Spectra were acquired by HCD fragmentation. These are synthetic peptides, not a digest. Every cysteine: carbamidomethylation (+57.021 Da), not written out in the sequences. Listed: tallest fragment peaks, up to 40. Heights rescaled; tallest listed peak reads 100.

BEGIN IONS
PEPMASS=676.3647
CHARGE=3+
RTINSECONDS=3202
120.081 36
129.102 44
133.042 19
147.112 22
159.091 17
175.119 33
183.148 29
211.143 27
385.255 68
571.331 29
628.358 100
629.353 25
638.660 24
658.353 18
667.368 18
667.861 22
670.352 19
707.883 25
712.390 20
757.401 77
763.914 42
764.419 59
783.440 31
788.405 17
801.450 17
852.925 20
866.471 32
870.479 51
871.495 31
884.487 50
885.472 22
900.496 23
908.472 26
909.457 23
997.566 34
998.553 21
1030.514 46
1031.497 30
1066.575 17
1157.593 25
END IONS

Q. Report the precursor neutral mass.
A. By the relation M = (m/z − 1.00728) × 3, M is 2026.072 Da.

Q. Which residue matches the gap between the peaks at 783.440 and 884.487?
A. Difference 101.047, in line with threonine (T) (residue mass 101.048).

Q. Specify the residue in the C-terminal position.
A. The residue is arginine (R).

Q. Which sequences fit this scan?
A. ERIELAATLCLEGWPLR
Conf.: very strong, 99%

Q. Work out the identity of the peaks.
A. 133.042 = immonium C(cam), 159.091 = immonium W, 175.119 = y1, 183.148 = int(PL-CO), 211.143 = int(PL), 385.255 = y3, 571.331 = y4, 628.358 = y5, 658.353 = y11++, 670.352 = p-H2O+++, 712.390 = b6, 757.401 = y6, 783.440 = b7, 866.471 = b8-H2O, 870.479 = y7, 884.487 = b8, 997.566 = b9, 1030.514 = y8, 1157.593 = b10

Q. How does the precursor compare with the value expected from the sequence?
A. The calculated value is m/z 676.3629, and the resulting error is +2.6 ppm.

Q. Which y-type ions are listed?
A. y1, y3, y4, y5, y6, y7, y8 and y11.